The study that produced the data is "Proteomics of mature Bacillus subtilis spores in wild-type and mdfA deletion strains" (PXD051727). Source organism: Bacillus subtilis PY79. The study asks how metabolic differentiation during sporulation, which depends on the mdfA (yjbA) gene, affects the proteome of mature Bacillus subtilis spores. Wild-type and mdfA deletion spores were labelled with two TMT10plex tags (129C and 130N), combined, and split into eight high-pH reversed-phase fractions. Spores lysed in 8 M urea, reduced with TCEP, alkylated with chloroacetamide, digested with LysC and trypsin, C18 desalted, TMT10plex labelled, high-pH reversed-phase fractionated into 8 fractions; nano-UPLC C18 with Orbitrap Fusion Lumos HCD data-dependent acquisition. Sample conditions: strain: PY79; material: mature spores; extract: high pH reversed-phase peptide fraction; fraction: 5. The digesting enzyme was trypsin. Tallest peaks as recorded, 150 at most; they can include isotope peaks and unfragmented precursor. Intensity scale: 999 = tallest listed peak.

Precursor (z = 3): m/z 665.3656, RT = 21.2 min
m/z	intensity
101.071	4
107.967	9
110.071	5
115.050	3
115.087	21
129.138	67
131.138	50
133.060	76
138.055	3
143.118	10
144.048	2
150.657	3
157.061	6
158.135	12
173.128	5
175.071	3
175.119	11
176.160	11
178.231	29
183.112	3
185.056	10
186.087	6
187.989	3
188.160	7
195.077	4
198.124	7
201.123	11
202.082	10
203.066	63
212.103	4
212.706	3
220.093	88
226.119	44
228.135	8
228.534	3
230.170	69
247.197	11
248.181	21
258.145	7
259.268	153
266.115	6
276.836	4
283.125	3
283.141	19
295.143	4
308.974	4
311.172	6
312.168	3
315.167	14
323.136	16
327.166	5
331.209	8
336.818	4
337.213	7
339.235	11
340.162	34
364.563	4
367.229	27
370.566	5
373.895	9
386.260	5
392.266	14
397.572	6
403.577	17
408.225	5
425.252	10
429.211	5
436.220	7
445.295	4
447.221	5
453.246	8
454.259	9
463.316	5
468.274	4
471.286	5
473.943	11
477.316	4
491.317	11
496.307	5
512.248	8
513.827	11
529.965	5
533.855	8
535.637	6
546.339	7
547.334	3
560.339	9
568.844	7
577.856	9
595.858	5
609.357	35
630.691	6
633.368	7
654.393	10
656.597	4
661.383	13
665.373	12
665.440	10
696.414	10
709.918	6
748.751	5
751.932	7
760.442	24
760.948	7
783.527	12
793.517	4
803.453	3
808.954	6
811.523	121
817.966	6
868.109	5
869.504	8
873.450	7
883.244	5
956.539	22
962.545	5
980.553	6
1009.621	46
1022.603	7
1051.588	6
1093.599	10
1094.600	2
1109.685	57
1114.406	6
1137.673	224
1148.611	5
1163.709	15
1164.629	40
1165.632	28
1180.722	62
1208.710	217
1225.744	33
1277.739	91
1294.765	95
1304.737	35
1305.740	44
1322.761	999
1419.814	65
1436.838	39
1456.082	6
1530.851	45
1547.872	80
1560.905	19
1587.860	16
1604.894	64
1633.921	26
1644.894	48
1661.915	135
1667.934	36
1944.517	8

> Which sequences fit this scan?
- [+229.1629]-HSK[+229.1629]PTQANPQGGISN (confidence 99%)

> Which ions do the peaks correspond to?
101.07 Q immonium
110.07 H immonium
115.05 y1-18
129.14 tag reporter
131.14 tag reporter
133.06 y1
173.13 internal-IS-28
183.11 internal-IS-18
186.09 internal-AN
198.12 internal-PQ-28
201.12 internal-IS
202.08 y2-18
203.07 y2-17
212.10 internal-NP
220.09 y2
226.12 internal-PQ
228.14 internal-GGI
230.17 intact tag
258.15 internal-GIS
283.14 internal-ANP
315.17 y3-18
327.17 internal-PTQ
339.24 a1
340.16 internal-NPQ
367.23 b1
429.21 y5-18
445.30 internal-SK[+229.1629]
447.22 y5
453.25 internal-PQGGI
454.26 b2
496.31 b5-18(2+)
512.25 internal-PTQAN
560.34 b6-18(2+)
595.86 b7-18(2+)
783.53 a3
793.52 b3-18
811.52 b3
1009.62 b5
1109.69 a6
1137.67 b6
1180.72 a7
1208.71 b7
1294.77 a8
1305.74 b8-17
1322.76 b8
1419.81 b9
1530.85 b10-17
1547.87 b10
1587.86 b11-17
1604.89 b11
1633.92 a12
1644.89 b12-17
1661.92 b12

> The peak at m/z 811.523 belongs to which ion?
The peak at m/z 811.523 comes from b3, that is, the first 3 residues (HSK), charge 1+.

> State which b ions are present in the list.
b1, b2, b3, b5, b6, b7, b8, b9, b10, b11 and b12.